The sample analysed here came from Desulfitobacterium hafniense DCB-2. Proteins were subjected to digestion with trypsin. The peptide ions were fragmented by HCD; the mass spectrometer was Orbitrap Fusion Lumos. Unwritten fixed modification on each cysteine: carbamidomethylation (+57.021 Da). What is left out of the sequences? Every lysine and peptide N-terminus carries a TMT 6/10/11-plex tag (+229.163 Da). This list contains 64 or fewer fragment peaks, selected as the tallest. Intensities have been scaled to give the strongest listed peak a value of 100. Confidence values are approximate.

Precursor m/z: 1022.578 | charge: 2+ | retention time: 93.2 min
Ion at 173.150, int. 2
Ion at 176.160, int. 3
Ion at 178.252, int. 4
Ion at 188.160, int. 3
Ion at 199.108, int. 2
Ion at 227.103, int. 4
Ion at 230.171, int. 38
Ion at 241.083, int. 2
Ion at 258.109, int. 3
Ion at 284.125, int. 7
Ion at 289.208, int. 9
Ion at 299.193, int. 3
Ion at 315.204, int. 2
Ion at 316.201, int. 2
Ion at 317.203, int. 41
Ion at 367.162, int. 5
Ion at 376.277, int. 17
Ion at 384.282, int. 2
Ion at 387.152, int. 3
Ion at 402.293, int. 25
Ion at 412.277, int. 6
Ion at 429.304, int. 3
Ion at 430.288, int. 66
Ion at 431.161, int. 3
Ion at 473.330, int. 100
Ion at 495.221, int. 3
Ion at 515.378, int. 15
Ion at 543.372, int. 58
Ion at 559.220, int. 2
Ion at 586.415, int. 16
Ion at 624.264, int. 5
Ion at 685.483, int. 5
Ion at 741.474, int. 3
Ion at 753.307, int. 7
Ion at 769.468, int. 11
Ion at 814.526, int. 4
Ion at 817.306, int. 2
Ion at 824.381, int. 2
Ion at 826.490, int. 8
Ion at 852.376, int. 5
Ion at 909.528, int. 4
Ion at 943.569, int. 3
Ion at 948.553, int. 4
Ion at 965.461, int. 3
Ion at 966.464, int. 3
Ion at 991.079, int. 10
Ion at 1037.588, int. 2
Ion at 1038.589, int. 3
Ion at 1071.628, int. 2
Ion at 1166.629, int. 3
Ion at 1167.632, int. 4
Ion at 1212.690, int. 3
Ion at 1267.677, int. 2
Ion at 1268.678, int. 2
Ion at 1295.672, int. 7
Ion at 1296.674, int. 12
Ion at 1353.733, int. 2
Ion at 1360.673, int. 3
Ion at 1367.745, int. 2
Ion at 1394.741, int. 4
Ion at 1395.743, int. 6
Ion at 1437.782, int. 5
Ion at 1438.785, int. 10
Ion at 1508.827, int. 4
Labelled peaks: int PE-CO (199.108), int PE (227.103), tag ion (230.171), int QE (258.109), int PEG (284.125), a1+ (289.208), b1+ (317.203), y1+ (376.277), int QEE (387.152), a2+ (402.293), b2-H2O+ (412.277), b2+ (430.288), int PEGM[Oxidation] (431.161), y2+ (473.330), a3+ (515.378), b3+ (543.372), int PEGM[Oxidation]Q (559.220), y3+ (586.415), y4+ (685.483), a5+ (741.474), b5+ (769.468), y5+ (814.526), b6+ (826.490), b7-CH4SO+ (909.528), y6+ (943.569), b8-CH4SO+ (1037.588), b8-CH4SO+ isotope (1038.589), y7+ (1071.628), b9-CH4SO+ (1166.629), b9-CH4SO+ isotope (1167.632), b10-CH4SO+ (1295.672), b11-CH4SO+ (1394.741), y11-CH4SO+ (1437.782)
Possible identities:
1. SLLPEGM[Oxidation]QEEVLPK: 0.99
Modifications: oxidation on M7 | Formula: C85[13C]8H156N18[15N]2O28S | Monoisotopic mass: 2043.1328 Da | Share of listed intensity explained: 79% | Source protein: ATP-dependent protease ATPase subunit HslU (hslU, B8FRG8)